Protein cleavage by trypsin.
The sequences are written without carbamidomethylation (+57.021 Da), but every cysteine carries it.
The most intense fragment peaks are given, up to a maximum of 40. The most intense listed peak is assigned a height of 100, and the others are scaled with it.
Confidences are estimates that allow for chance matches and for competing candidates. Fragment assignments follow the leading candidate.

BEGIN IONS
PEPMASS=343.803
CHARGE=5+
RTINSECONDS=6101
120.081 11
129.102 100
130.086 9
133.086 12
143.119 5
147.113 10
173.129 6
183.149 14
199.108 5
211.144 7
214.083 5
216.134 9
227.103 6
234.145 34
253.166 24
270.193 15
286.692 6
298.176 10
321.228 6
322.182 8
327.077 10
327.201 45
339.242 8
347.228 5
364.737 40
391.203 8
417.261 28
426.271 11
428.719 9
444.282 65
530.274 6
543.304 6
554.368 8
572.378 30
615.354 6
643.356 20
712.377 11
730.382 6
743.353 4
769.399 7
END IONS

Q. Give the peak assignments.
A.
129.102 → y1-H2O
444.282 → y4
327.201 → internal GIGV
364.737 → y7++
234.145 → y2
572.378 → y5
417.261 → b3
253.166 → b2-NH3
643.356 → b5
270.193 → b2
183.149 → internal PI-CO
426.271 → y4-H2O
120.081 → imm. F
712.377 → b6-H2O
147.113 → y1
298.176 → internal PIS
130.086 → y1-NH3
216.134 → y2-H2O
428.719 → b8-H2O++
339.242 → internal KPI
554.368 → y5-H2O
322.182 → b5++
211.144 → internal PI
730.382 → b6
530.274 → internal RFPE
286.692 → y5++
227.103 → internal PE
199.108 → internal PE-CO
347.228 → y3

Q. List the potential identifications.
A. IRFPESSGIGVKPISK (confidence 95%)

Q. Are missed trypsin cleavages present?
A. 1 (after R2).

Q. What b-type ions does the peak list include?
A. b2, b3, b5 and b6.

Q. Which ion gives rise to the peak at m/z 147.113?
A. The peak at m/z 147.113 is y1: the last residue (K), charge 1+.